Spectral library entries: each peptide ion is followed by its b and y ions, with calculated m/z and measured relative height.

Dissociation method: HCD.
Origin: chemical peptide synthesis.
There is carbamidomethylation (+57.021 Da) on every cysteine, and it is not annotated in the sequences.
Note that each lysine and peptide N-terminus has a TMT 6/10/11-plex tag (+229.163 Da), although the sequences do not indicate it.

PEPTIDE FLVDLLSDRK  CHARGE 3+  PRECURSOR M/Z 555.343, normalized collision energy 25
MZ:266.692; abundance:36; annotation:y2(2+)
MZ:376.276; abundance:3; annotation:y1
MZ:377.239; abundance:2; annotation:b1
MZ:480.806; abundance:100; annotation:y6(2+)
MZ:490.323; abundance:2; annotation:b2
MZ:644.395; abundance:2; annotation:y9(2+)
MZ:704.418; abundance:24; annotation:b4
MZ:817.502; abundance:3; annotation:b5
MZ:930.586; abundance:1; annotation:b6
MZ:1132.645; abundance:5; annotation:b8

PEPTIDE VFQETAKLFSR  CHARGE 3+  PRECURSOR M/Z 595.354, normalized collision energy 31
MZ:175.119; abundance:40; annotation:y1
MZ:262.151; abundance:5; annotation:y2
MZ:329.239; abundance:39; annotation:b1
MZ:409.219; abundance:8; annotation:y3
MZ:440.284; abundance:4; annotation:y5(2+)
MZ:475.803; abundance:10; annotation:y6(2+)
MZ:476.307; abundance:18; annotation:b2
MZ:522.303; abundance:5; annotation:y4
MZ:526.327; abundance:78; annotation:y7(2+)
MZ:590.848; abundance:7; annotation:y8(2+)
MZ:604.366; abundance:14; annotation:b3
MZ:631.879; abundance:57; annotation:b7(2+)
MZ:654.877; abundance:14; annotation:y9(2+)
MZ:688.421; abundance:52; annotation:b8(2+)
MZ:728.411; abundance:100; annotation:y10(2+)
MZ:733.408; abundance:37; annotation:b4
MZ:761.955; abundance:38; annotation:b9(2+)
MZ:805.471; abundance:63; annotation:b10(2+)
MZ:834.456; abundance:5; annotation:b5
MZ:879.561; abundance:3; annotation:y5
MZ:905.493; abundance:3; annotation:b6
MZ:950.598; abundance:3; annotation:y6
MZ:1051.646; abundance:4; annotation:y7
MZ:1180.689; abundance:3; annotation:y8

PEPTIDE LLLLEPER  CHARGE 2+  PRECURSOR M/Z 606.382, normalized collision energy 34
MZ:175.119; abundance:76; annotation:y1
MZ:304.162; abundance:1; annotation:y2
MZ:343.254; abundance:45; annotation:b1
MZ:401.214; abundance:100; annotation:y3
MZ:456.338; abundance:32; annotation:b2
MZ:530.257; abundance:6; annotation:y4
MZ:569.422; abundance:35; annotation:b3
MZ:643.341; abundance:10; annotation:y5
MZ:682.506; abundance:26; annotation:b4
MZ:756.425; abundance:13; annotation:y6
MZ:811.549; abundance:55; annotation:b5
MZ:869.509; abundance:19; annotation:y7
MZ:908.602; abundance:1; annotation:b6
MZ:1037.644; abundance:11; annotation:b7

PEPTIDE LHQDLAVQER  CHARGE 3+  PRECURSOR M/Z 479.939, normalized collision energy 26
MZ:175.119; abundance:10; annotation:y1
MZ:240.660; abundance:5; annotation:b2(2+)
MZ:266.148; abundance:2; annotation:y4(2+)
MZ:304.162; abundance:3; annotation:y2
MZ:304.690; abundance:17; annotation:b3(2+)
MZ:343.254; abundance:9; annotation:b1
MZ:362.203; abundance:100; annotation:b4(2+)
MZ:418.745; abundance:28; annotation:b5(2+)
MZ:432.220; abundance:20; annotation:y3
MZ:454.264; abundance:23; annotation:b6(2+)
MZ:479.751; abundance:2; annotation:y8(2+)
MZ:503.798; abundance:2; annotation:b7(2+)
MZ:531.289; abundance:32; annotation:y4
MZ:567.827; abundance:1; annotation:b8(2+)
MZ:602.326; abundance:47; annotation:y5
MZ:608.372; abundance:2; annotation:b3
MZ:632.348; abundance:1; annotation:b9(2+)
MZ:715.410; abundance:17; annotation:y6
MZ:723.399; abundance:7; annotation:b4
MZ:830.437; abundance:16; annotation:y7
MZ:836.483; abundance:2; annotation:b5
MZ:907.520; abundance:2; annotation:b6
MZ:958.495; abundance:2; annotation:y8

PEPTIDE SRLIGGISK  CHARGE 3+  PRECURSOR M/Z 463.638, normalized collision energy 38
MZ:232.158; abundance:2; annotation:y2(2+)
MZ:237.155; abundance:23; annotation:b2(2+)
MZ:293.697; abundance:3; annotation:b3(2+)
MZ:376.276; abundance:41; annotation:y1
MZ:378.750; abundance:2; annotation:b5(2+)
MZ:407.261; abundance:11; annotation:b6(2+)
MZ:463.308; abundance:100; annotation:y2
MZ:507.319; abundance:4; annotation:b8(2+)
MZ:576.392; abundance:9; annotation:y3
MZ:633.413; abundance:15; annotation:y4
MZ:690.435; abundance:39; annotation:y5
MZ:803.519; abundance:5; annotation:y6
MZ:813.514; abundance:5; annotation:b6
MZ:916.603; abundance:3; annotation:y7
MZ:926.598; abundance:3; annotation:b7

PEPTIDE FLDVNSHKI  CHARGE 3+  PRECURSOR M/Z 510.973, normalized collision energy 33
MZ:245.184; abundance:3; annotation:y2(2+)
MZ:313.713; abundance:38; annotation:y3(2+)
MZ:357.229; abundance:27; annotation:y4(2+)
MZ:377.239; abundance:7; annotation:b1
MZ:414.250; abundance:13; annotation:y5(2+)
MZ:463.785; abundance:36; annotation:y6(2+)
MZ:489.360; abundance:86; annotation:y2
MZ:521.298; abundance:3; annotation:y7(2+)
MZ:521.780; abundance:14; annotation:b7(2+)
MZ:577.840; abundance:4; annotation:y8(2+)
MZ:605.350; abundance:100; annotation:b3
MZ:626.419; abundance:30; annotation:y3
MZ:704.418; abundance:34; annotation:b4
MZ:713.451; abundance:17; annotation:y4
MZ:818.461; abundance:30; annotation:b5
MZ:827.494; abundance:7; annotation:y5
MZ:905.493; abundance:33; annotation:b6
MZ:1042.552; abundance:1; annotation:b7

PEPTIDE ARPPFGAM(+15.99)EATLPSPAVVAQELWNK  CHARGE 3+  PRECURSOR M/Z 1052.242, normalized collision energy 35
MZ:301.207; abundance:6; annotation:b1
MZ:376.276; abundance:100; annotation:y1
MZ:457.308; abundance:19; annotation:b2
MZ:490.319; abundance:81; annotation:y2
MZ:601.813; abundance:19; annotation:b9(2+)
MZ:637.332; abundance:25; annotation:b10(2+)
MZ:676.398; abundance:88; annotation:y3
MZ:687.856; abundance:56; annotation:b11(2+)
MZ:744.398; abundance:44; annotation:b12(2+)
MZ:789.482; abundance:50; annotation:y4
MZ:836.440; abundance:19; annotation:b14(2+)
MZ:918.525; abundance:44; annotation:y5
MZ:920.485; abundance:25; annotation:b16(2+)
MZ:970.019; abundance:12; annotation:b17(2+)
MZ:1019.553; abundance:6; annotation:b18(2+)
MZ:1117.620; abundance:56; annotation:y7
MZ:1216.689; abundance:44; annotation:y8
MZ:1315.757; abundance:19; annotation:y9
MZ:1374.704; abundance:12; annotation:b11
MZ:1483.847; abundance:19; annotation:y11
MZ:1487.788; abundance:31; annotation:b12
MZ:1667.932; abundance:19; annotation:y13

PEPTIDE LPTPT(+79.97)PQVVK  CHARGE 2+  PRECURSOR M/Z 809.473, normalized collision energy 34
MZ:343.254; abundance:100; annotation:b1
MZ:376.276; abundance:43; annotation:y1
MZ:400.266; abundance:9; annotation:y5(2+)
MZ:440.307; abundance:6; annotation:b2
MZ:475.344; abundance:26; annotation:y2
MZ:539.299; abundance:3; annotation:y7(2+)
MZ:541.355; abundance:33; annotation:b3
MZ:574.413; abundance:13; annotation:y3
MZ:638.349; abundance:4; annotation:y9(2+)
MZ:702.471; abundance:6; annotation:y4
MZ:799.524; abundance:84; annotation:y5
MZ:819.422; abundance:2; annotation:b5
MZ:1077.591; abundance:3; annotation:y7
MZ:1275.691; abundance:3; annotation:y9

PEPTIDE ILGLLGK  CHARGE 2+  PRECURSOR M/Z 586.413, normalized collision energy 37
MZ:343.254; abundance:100; annotation:b1
MZ:376.276; abundance:39; annotation:y1
MZ:415.289; abundance:1; annotation:y6(2+)
MZ:433.297; abundance:57; annotation:y2
MZ:456.338; abundance:51; annotation:b2
MZ:513.360; abundance:33; annotation:b3
MZ:546.381; abundance:43; annotation:y3
MZ:626.444; abundance:40; annotation:b4
MZ:659.465; abundance:17; annotation:y4
MZ:716.487; abundance:73; annotation:y5
MZ:739.528; abundance:28; annotation:b5
MZ:796.549; abundance:8; annotation:b6
MZ:829.571; abundance:84; annotation:y6

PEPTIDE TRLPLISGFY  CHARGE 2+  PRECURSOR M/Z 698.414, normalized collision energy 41
MZ:182.081; abundance:70; annotation:y1
MZ:329.150; abundance:43; annotation:y2
MZ:331.218; abundance:11; annotation:b1
MZ:405.774; abundance:80; annotation:b5(2+)
MZ:462.316; abundance:52; annotation:b6(2+)
MZ:473.203; abundance:4; annotation:y4
MZ:487.319; abundance:54; annotation:b2
MZ:505.832; abundance:67; annotation:b7(2+)
MZ:534.342; abundance:87; annotation:b8(2+)
MZ:600.403; abundance:15; annotation:b3
MZ:607.877; abundance:17; annotation:b9(2+)
MZ:697.456; abundance:13; annotation:b4
MZ:796.424; abundance:9; annotation:y7
MZ:810.540; abundance:100; annotation:b5
MZ:923.624; abundance:30; annotation:b6
MZ:1010.656; abundance:22; annotation:b7
MZ:1065.609; abundance:7; annotation:y9
MZ:1067.677; abundance:74; annotation:b8

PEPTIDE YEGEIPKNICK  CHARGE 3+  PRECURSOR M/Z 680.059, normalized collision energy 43
MZ:376.276; abundance:32; annotation:y1
MZ:393.234; abundance:30; annotation:b1
MZ:522.276; abundance:27; annotation:b2
MZ:536.306; abundance:39; annotation:y2
MZ:560.849; abundance:3; annotation:y5(2+)
MZ:579.298; abundance:18; annotation:b3
MZ:609.376; abundance:32; annotation:y6(2+)
MZ:638.371; abundance:3; annotation:b7(2+)
MZ:649.390; abundance:16; annotation:y3
MZ:665.918; abundance:5; annotation:y7(2+)
MZ:695.393; abundance:10; annotation:b8(2+)
MZ:708.340; abundance:100; annotation:b4
MZ:751.935; abundance:4; annotation:b9(2+)
MZ:758.950; abundance:3; annotation:y9(2+)
MZ:763.433; abundance:20; annotation:y4
MZ:821.424; abundance:34; annotation:b5
MZ:823.471; abundance:5; annotation:y10(2+)
MZ:918.477; abundance:2; annotation:b6
MZ:1217.744; abundance:8; annotation:y6

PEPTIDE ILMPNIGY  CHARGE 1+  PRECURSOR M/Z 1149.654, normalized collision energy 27
MZ:343.254; abundance:12; annotation:b1
MZ:352.187; abundance:1; annotation:y3
MZ:456.338; abundance:29; annotation:b2
MZ:563.282; abundance:19; annotation:y5
MZ:587.379; abundance:100; annotation:b3
MZ:684.432; abundance:2; annotation:b4
MZ:694.323; abundance:6; annotation:y6
MZ:798.474; abundance:17; annotation:b5
MZ:807.407; abundance:3; annotation:y7
MZ:911.559; abundance:37; annotation:b6
MZ:968.580; abundance:13; annotation:b7

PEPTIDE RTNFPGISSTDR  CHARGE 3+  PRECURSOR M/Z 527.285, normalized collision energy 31
MZ:175.119; abundance:86; annotation:y1
MZ:193.639; abundance:2; annotation:b1(2+)
MZ:244.163; abundance:3; annotation:b2(2+)
MZ:290.146; abundance:2; annotation:y2
MZ:301.185; abundance:21; annotation:b3(2+)
MZ:374.719; abundance:23; annotation:b4(2+)
MZ:391.194; abundance:3; annotation:y3
MZ:416.712; abundance:27; annotation:y8(2+)
MZ:423.245; abundance:14; annotation:b5(2+)
MZ:451.756; abundance:23; annotation:b6(2+)
MZ:478.226; abundance:12; annotation:y4
MZ:487.319; abundance:1; annotation:b2
MZ:490.246; abundance:2; annotation:y9(2+)
MZ:508.298; abundance:26; annotation:b7(2+)
MZ:551.814; abundance:17; annotation:b8(2+)
MZ:565.258; abundance:45; annotation:y5
MZ:595.330; abundance:12; annotation:b9(2+)
MZ:601.362; abundance:5; annotation:b3
MZ:645.854; abundance:8; annotation:b10(2+)
MZ:678.342; abundance:11; annotation:y6
MZ:703.367; abundance:100; annotation:b11(2+)
MZ:735.363; abundance:35; annotation:y7
MZ:748.430; abundance:11; annotation:b4
MZ:832.416; abundance:59; annotation:y8
MZ:902.505; abundance:7; annotation:b6
MZ:979.484; abundance:5; annotation:y9
MZ:1015.589; abundance:2; annotation:b7
MZ:1093.527; abundance:3; annotation:y10
MZ:1194.575; abundance:2; annotation:y11